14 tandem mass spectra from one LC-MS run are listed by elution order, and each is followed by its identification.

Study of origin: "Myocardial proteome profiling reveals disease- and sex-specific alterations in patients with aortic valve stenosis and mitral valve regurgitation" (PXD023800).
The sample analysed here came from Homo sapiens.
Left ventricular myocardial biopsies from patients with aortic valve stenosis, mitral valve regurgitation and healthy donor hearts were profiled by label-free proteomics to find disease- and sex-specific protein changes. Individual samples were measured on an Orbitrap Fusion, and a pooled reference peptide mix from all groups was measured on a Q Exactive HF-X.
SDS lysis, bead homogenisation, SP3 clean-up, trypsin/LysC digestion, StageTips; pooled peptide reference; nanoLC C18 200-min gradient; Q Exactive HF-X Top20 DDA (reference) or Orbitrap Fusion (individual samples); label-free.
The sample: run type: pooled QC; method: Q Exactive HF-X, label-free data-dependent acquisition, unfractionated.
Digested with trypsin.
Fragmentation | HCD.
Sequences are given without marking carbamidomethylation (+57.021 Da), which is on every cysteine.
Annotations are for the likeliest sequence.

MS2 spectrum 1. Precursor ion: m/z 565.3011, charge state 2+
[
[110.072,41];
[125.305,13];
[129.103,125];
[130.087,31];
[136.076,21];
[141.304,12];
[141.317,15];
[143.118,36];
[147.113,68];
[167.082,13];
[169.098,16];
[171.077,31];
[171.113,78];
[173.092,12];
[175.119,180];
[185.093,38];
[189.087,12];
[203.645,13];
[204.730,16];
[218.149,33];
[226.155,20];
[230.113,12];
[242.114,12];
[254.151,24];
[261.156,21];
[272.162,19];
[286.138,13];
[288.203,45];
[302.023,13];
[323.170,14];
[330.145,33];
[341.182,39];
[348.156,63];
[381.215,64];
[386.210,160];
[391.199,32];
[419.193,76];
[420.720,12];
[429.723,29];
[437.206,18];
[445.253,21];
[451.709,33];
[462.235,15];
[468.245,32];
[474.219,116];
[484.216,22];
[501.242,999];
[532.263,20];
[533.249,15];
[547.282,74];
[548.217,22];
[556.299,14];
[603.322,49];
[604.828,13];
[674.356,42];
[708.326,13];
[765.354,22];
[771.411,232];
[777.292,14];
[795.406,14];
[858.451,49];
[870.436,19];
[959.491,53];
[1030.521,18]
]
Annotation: 175.119 -> y1 +R, 445.253 -> y4 +AQA, 603.322 -> y6 +GT, 674.356 -> y7 +A, 771.411 -> y8 +P, 386.210 -> y8++, 858.451 -> y9 +S, 429.723 -> y9++, 959.491 -> y10 +T, 1030.521 -> y11 +A, 171.113 -> b2 +VA, 272.162 -> b3 +T, 420.720 -> y9-H2O++, 254.151 -> b3-H2O, 341.182 -> b4-H2O, 143.118 -> a2, 556.299 -> prec-H2O++, 230.113 -> int(AGT), 286.138 -> int(TSP)
Proposed sequence: VATSPAGTAQAR
Confidence: high, 99%

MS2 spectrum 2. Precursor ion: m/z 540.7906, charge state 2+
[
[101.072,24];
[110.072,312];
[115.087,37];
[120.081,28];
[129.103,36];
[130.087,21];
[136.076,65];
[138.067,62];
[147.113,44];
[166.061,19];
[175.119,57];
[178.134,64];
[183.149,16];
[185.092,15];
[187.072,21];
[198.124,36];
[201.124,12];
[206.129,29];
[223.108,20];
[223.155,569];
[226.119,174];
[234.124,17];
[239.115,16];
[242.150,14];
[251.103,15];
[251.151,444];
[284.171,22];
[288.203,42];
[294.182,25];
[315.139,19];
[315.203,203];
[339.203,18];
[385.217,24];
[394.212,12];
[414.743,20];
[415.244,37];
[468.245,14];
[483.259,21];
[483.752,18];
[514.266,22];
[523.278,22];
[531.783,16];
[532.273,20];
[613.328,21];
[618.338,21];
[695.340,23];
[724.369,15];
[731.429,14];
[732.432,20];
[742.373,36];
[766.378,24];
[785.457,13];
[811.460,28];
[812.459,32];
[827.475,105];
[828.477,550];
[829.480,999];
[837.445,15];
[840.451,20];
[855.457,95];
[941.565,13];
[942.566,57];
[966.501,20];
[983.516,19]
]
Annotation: 147.113 -> y1 +K, 284.171 -> y2 +H, 385.217 -> y3 +T, 514.266 -> y4 +E, 613.328 -> y5 +V, 742.373 -> y6 +E, 855.457 -> y7 +I, 983.516 -> y8 +Q, 226.119 -> b2 +PQ, 339.203 -> b3 +I, 468.245 -> b4 +E, 129.103 -> y1-H2O, 130.087 -> y1-NH3, 724.369 -> y6-H2O, 837.445 -> y7-H2O, 483.259 -> y8-H2O++, 483.752 -> y8-NH3++, 198.124 -> a2, 531.783 -> prec-H2O++, 532.273 -> prec-NH3++, 101.072 -> imm Q, 110.072 -> imm H
Proposed sequence: PQIEVETHK
Confidence: high, 99%

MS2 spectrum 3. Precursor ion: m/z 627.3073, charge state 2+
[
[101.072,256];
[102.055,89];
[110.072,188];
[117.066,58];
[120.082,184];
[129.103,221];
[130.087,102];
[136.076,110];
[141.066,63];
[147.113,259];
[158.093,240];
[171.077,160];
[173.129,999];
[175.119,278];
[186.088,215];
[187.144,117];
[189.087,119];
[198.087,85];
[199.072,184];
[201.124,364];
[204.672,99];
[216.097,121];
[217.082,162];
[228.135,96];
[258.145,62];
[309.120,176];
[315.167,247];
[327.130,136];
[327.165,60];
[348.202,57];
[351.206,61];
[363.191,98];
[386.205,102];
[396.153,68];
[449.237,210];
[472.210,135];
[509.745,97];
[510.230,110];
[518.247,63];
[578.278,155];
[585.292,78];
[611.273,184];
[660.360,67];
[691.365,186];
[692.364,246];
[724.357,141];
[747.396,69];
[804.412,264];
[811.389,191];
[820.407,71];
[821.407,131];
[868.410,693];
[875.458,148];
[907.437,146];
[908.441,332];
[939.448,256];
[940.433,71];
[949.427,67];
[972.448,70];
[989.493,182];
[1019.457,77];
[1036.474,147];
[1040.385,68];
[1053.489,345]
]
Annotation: 147.113 -> y1 +K, 363.191 -> y3 +SE, 611.273 -> y5 +TM[Oxidation], 724.357 -> y6 +L, 811.389 -> y7 +S, 868.410 -> y8 +G, 939.448 -> y9 +A, 1053.489 -> y10 +N, 201.124 -> b2 +SL, 315.167 -> b3 +N, 386.205 -> b4 +A, 129.103 -> y1-H2O, 130.087 -> y1-NH3, 258.145 -> y2-H2O, 660.360 -> y6-CH4SO, 804.412 -> y8-CH4SO, 989.493 -> y10-CH4SO, 518.247 -> y10-H2O++, 173.129 -> a2, 158.093 -> int(NA-CO), 186.088 -> int(NA), 189.087 -> int(SE-CO), 198.087 -> int(AGS-H2O), 199.072 -> int(SE-H2O), 216.097 -> int(AGS), 217.082 -> int(SE), 228.135 -> int(LN), 102.055 -> imm E
Proposed sequence: SLNAGSLTM[Oxidation]SEK
Confidence: high, 99%

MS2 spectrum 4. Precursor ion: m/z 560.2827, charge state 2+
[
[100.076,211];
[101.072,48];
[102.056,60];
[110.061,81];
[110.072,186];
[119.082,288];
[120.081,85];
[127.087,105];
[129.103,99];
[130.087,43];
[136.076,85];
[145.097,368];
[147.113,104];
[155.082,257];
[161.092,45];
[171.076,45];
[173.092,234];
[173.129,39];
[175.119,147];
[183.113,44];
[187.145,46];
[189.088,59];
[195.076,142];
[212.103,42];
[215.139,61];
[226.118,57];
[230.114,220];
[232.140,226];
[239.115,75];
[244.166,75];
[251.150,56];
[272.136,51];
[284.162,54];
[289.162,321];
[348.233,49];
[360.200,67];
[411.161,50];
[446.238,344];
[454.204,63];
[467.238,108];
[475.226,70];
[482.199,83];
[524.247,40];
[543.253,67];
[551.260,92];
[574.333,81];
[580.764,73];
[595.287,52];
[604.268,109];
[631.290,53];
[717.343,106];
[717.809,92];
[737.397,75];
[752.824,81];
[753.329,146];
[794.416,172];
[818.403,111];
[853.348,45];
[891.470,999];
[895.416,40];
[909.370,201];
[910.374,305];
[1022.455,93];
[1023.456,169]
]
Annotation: 175.119 -> y1 +R, 289.162 -> y2 +N, 360.200 -> y3 +A, 475.226 -> y4 +N[Deamidated], 604.268 -> y5 +E, 818.403 -> y7 +TI, 189.088 -> b2 +TS, 272.136 -> y2-NH3, 171.076 -> b2-H2O, 284.162 -> b3-H2O, 161.092 -> a2, 102.056 -> imm E
Proposed sequence: TSLTIEN[Deamidated]ANR
Confidence: fairly high, 90%

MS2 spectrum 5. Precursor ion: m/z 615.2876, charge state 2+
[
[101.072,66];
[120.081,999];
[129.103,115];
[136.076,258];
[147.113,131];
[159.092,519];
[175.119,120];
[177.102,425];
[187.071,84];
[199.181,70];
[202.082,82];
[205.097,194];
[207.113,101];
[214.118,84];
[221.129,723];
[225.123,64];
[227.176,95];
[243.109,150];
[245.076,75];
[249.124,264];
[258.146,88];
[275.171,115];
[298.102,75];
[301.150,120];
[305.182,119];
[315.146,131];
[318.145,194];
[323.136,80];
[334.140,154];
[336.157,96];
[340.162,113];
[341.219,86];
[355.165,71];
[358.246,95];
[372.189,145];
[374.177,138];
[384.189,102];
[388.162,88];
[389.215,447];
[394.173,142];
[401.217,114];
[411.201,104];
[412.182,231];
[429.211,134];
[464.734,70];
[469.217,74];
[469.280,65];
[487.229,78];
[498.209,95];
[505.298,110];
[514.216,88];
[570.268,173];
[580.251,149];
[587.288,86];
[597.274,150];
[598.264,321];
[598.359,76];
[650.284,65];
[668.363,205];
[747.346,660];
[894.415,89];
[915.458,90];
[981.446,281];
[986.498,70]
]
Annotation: 147.113 -> y1 +K, 747.346 -> y6, 374.177 -> y6++, 894.415 -> y7 +F, 981.446 -> y8 +S, 249.124 -> b2 +TF, 336.157 -> b3 +S, 129.103 -> y1-H2O, 318.145 -> b3-H2O, 221.129 -> a2, 101.072 -> imm Q, 120.081 -> imm F
Proposed sequence: TFSFPCQQSK
Confidence: fairly high, 95%

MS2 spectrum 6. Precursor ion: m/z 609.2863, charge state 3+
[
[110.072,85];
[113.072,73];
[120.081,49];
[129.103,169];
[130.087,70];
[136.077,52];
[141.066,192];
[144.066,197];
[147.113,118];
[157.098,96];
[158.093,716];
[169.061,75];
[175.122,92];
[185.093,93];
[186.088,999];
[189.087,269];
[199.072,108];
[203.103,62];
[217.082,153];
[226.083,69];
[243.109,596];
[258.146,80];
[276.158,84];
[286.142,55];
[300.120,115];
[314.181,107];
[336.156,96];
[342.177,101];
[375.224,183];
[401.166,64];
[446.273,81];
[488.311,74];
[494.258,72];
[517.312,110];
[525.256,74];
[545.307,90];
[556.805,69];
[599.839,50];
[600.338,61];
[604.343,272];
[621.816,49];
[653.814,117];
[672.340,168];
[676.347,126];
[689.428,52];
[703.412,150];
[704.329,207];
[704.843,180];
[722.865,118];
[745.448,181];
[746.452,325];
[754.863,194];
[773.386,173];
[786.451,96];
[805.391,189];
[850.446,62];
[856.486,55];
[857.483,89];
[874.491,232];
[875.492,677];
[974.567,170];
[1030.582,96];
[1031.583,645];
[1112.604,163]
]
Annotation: 175.122 -> y1 +R, 446.273 -> y4 +TVA, 517.312 -> y5 +A, 604.343 -> y6 +S, 703.412 -> y7 +V, 850.446 -> y8 +M[Oxidation], 494.258 -> y9++ +H, 653.814 -> y11++ +TW[Dioxidation], 754.863 -> y13++ +TT, 805.391 -> y14++ +T, 217.082 -> b2 +DT, 158.093 -> y1-NH3, 786.451 -> y8-CH4SO, 621.816 -> y11-CH4SO++, 722.865 -> y13-CH4SO++, 773.386 -> y14-CH4SO++, 199.072 -> b2-H2O, 300.120 -> b3-H2O, 401.166 -> b4-H2O, 189.087 -> a2, 258.146 -> int(VSA), 110.072 -> imm H
Proposed sequence: DTTTTTW[Dioxidation]HM[Oxidation]VSATVAR
Confidence: fairly high, 85%
Lower-ranked matches: another sequence or form, very low, 15%

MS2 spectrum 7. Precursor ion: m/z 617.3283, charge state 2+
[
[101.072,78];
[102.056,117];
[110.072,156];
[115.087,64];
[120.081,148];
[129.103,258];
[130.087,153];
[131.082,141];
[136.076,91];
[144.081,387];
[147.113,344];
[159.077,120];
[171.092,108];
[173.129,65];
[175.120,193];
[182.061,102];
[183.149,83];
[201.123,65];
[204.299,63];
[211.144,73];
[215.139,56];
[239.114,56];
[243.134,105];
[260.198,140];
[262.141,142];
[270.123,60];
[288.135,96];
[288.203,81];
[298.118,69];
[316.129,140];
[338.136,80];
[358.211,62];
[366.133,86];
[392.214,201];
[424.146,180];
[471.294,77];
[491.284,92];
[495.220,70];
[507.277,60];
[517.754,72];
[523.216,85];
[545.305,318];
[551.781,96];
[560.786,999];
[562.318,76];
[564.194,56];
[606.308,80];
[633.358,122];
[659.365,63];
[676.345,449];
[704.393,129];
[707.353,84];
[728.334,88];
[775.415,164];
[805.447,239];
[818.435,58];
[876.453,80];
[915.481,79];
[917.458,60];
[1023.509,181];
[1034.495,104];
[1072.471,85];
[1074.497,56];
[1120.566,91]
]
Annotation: 147.113 -> y1 +K, 260.198 -> y2 +L, 562.318 -> y5 +SSQ, 633.358 -> y6 +A, 704.393 -> y7 +A, 805.447 -> y8 +T, 1023.509 -> y9 +W[Dioxidation], 1120.566 -> y10 +P, 560.786 -> y10++, 211.144 -> b2 +IP, 129.103 -> y1-H2O, 130.087 -> y1-NH3, 551.781 -> y10-H2O++, 183.149 -> a2, 101.072 -> imm Q
Proposed sequence: IPW[Dioxidation]TAASSQLK
Confidence: fairly high, 90%

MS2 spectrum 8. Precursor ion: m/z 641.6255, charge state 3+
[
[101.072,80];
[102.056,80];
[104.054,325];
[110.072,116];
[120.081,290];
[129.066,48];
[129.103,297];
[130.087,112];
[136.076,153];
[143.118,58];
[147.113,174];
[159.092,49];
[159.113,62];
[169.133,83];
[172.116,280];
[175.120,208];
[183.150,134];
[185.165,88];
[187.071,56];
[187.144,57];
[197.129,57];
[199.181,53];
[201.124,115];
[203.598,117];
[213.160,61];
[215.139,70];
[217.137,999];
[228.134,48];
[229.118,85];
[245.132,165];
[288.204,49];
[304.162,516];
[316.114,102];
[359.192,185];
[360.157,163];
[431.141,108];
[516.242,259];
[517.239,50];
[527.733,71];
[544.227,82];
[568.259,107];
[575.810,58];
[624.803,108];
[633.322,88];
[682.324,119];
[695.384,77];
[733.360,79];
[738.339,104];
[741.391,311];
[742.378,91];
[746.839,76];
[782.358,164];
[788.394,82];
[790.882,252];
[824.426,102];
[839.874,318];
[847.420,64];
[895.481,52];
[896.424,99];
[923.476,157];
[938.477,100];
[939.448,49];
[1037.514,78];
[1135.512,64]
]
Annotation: 175.120 -> y1 +R, 304.162 -> y2 +E, 516.242 -> y4 +PD, 741.391 -> y6 +PK, 1135.512 -> y9 +VNT[Phospho], 568.259 -> y9++, 624.803 -> y10++ +I, 682.324 -> y11++ +D, 746.839 -> y12++ +E, 782.358 -> y13++ +A, 839.874 -> y14++ +D, 896.424 -> y15++ +L, 245.132 -> b2 +ML, 360.157 -> b3 +D, 824.426 -> y7-H3PO4, 938.477 -> y8-H3PO4, 575.810 -> y10-H3PO4++, 633.322 -> y11-H3PO4++, 790.882 -> y14-H3PO4++, 847.420 -> y15-H3PO4++, 217.137 -> a2, 185.165 -> int(IV-CO), 187.071 -> int(DA), 201.124 -> int(LD-CO), 213.160 -> int(IV), 229.118 -> int(LD), 316.114 -> int(DAE), 431.141 -> int(DAED), 102.056 -> imm E, 104.054 -> imm M
Proposed sequence: MLDAEDIVNT[Phospho]PKPDER
Confidence: high, 99%

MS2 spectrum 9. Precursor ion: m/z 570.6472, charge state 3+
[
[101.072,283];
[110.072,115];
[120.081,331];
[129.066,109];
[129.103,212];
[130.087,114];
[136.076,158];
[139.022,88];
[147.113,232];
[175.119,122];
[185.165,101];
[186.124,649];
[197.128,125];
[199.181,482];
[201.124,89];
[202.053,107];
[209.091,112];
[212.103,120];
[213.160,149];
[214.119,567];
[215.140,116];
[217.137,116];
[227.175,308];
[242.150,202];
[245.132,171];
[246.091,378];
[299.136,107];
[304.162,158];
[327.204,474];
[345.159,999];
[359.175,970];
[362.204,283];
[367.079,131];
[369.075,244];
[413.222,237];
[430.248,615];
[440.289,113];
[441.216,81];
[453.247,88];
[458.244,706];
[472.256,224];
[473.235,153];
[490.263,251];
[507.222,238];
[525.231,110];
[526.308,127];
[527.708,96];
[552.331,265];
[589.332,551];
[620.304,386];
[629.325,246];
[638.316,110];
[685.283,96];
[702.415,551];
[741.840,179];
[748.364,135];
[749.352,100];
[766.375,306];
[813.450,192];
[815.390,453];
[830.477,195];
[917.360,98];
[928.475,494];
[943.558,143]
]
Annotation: 147.113 -> y1 +K, 362.204 -> y3 +SQ, 490.263 -> y4 +Q, 589.332 -> y5 +V, 702.415 -> y6 +I, 830.477 -> y7 +Q, 943.558 -> y8 +L, 525.231 -> b5, 638.316 -> b6 +L, 766.375 -> b7 +Q, 129.103 -> y1-H2O, 130.087 -> y1-NH3, 472.256 -> y4-H2O, 473.235 -> y4-NH3, 813.450 -> y7-NH3, 209.091 -> b2-H2O, 507.222 -> b5-H2O, 620.304 -> b6-H2O, 748.364 -> b7-H2O, 749.352 -> b7-NH3, 299.136 -> int(SPN), 453.247 -> int(PNLQ), 101.072 -> imm Q
Proposed sequence: EPSPNLQLQIVQSQK at M+1
Confidence: high, 99%

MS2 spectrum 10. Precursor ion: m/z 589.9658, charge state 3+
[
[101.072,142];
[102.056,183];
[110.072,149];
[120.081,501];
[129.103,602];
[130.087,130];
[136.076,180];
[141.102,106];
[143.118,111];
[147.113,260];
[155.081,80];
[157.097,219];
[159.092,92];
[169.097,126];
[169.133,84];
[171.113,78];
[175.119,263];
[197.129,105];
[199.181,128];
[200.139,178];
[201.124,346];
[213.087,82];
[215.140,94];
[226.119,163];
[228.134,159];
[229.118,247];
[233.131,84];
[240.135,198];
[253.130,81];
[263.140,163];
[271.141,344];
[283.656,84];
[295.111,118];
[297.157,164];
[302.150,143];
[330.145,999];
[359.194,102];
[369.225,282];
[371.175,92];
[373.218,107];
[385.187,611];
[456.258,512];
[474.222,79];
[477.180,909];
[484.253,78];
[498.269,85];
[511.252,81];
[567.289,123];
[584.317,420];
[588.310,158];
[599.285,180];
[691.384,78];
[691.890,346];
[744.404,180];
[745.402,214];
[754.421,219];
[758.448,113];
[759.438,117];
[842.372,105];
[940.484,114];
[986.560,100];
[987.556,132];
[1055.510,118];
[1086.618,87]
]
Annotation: 175.119 -> y1 +R, 369.225 -> y3 +PP, 456.258 -> y4 +S, 584.317 -> y5 +Q, 754.421 -> y7 +GL, 940.484 -> y9 +GE, 1055.510 -> y10 +N[Deamidated], 229.118 -> b2 +VE, 599.285 -> b6, 567.289 -> y5-NH3, 283.656 -> y5-H2O++, 201.124 -> a2, 240.135 -> int(PAA), 371.175 -> int(PAAM), 101.072 -> imm Q, 102.056 -> imm E
Proposed sequence: VEPAAMLN[Deamidated]GEGLQSPPR at M+1
Confidence: fairly high, 90%

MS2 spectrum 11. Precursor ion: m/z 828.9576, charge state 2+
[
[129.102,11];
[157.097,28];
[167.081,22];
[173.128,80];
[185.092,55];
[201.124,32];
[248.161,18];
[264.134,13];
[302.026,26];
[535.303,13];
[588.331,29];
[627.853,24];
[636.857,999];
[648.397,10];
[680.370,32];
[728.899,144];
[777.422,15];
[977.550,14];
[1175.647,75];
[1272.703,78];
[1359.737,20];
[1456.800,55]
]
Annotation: 248.161 -> y2 +TK, 535.303 -> y5 +TSV, 648.397 -> y6 +I, 977.550 -> y9 +SLE, 1175.647 -> y11 +PT, 588.331 -> y11++, 1272.703 -> y12 +P, 636.857 -> y12++, 1359.737 -> y13 +S, 1456.800 -> y14 +P, 728.899 -> y14++, 201.124 -> b2 +TV, 680.370 -> b7, 129.102 -> y1-H2O, 627.853 -> y12-H2O++, 173.128 -> a2, 157.097 -> int(PS-CO), 167.081 -> int(PS-H2O), 185.092 -> int(PS)
Proposed sequence: TVPSPPTSLEITSVTK
Confidence: high, 99%

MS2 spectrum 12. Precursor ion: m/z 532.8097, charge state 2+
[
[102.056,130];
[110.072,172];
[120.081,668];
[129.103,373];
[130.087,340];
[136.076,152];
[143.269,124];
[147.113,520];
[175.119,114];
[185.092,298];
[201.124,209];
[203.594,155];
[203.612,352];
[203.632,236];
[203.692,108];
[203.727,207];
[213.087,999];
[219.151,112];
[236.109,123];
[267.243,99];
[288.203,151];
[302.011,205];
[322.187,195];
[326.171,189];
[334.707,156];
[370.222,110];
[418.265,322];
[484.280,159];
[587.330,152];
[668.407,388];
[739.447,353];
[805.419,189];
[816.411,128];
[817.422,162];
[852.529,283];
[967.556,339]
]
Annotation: 147.113 -> y1 +K, 418.265 -> y4 +ASL, 668.407 -> y6 +HL, 334.707 -> y6++, 739.447 -> y7 +A, 370.222 -> y7++, 852.529 -> y8 +I, 967.556 -> y9 +D, 484.280 -> y9++, 213.087 -> b2 +PD, 326.171 -> b3 +I, 805.419 -> b8, 129.103 -> y1-H2O, 130.087 -> y1-NH3, 185.092 -> a2, 201.124 -> int(SL), 322.187 -> int(IAH), 110.072 -> imm H
Proposed sequence: PDIAHLASLK
Confidence: high, 99%

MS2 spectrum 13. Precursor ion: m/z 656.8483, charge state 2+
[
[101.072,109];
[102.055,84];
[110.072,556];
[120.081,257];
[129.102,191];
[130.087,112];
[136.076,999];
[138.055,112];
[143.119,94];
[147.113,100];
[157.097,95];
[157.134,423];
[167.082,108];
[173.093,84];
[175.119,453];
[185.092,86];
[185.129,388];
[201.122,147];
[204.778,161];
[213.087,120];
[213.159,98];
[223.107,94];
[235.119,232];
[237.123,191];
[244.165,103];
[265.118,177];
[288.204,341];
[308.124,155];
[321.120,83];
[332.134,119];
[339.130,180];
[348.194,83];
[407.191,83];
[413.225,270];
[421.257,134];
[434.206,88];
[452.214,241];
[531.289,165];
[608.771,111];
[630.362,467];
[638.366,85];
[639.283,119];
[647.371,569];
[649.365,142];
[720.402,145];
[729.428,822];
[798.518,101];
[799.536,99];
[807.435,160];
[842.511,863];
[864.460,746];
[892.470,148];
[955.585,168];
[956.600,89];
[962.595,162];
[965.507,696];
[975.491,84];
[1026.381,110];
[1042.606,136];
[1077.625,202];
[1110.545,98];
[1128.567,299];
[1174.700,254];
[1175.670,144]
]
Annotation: 175.119 -> y1 +R, 421.257 -> y3 +FV, 649.365 -> y5 +LD, 720.402 -> y6 +A, 807.435 -> y7 +S, 864.460 -> y8 +G, 965.507 -> y9 +T, 1128.567 -> y10 +Y, 185.129 -> b2 +AL, 348.194 -> b3 +Y, 1110.545 -> y10-H2O, 157.134 -> a2, 120.081 -> imm F, 136.076 -> imm Y
Proposed sequence: ALYTGSALDFVR
Confidence: high, 99%

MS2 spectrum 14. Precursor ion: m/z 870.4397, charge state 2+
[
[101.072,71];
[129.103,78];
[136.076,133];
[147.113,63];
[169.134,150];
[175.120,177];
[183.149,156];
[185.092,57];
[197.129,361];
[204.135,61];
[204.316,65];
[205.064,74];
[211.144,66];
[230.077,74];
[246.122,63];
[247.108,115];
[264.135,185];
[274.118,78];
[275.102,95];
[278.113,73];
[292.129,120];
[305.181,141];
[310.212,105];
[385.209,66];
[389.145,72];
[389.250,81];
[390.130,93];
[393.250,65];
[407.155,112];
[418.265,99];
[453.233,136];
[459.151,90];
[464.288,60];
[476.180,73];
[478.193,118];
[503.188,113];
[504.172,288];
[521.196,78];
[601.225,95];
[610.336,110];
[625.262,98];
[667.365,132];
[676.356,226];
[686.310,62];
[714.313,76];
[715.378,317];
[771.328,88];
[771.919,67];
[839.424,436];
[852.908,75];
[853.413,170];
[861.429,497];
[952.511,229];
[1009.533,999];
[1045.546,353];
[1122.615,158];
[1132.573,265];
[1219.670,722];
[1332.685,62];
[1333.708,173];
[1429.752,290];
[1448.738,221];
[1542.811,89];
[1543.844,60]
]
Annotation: 175.120 -> y1 +R, 389.250 -> y3 +TL, 676.356 -> y6 +SAE, 839.424 -> y7 +Y, 952.511 -> y8 +L, 1009.533 -> y9 +G, 1122.615 -> y10 +I, 1219.670 -> y11 +P, 610.336 -> y11++, 1333.708 -> y12 +N, 667.365 -> y12++, 1448.738 -> y13 +N[Deamidated], 292.129 -> b2 +QY, 407.155 -> b3 +N[Deamidated], 521.196 -> b4 +N, 274.118 -> b2-H2O, 275.102 -> b2-NH3, 389.145 -> b3-H2O, 390.130 -> b3-NH3, 503.188 -> b4-H2O, 504.172 -> b4-NH3, 601.225 -> b5-NH3, 714.313 -> b6-NH3, 771.328 -> b7-NH3, 101.072 -> a1, 264.135 -> a2, 861.429 -> prec-H2O++, 183.149 -> int(PI-CO), 211.144 -> int(PI), 230.077 -> int(N[Deamidated]N), 136.076 -> imm Y
Proposed sequence: QYN[Deamidated]NPIGLYSAETLR
Confidence: fairly high, 90%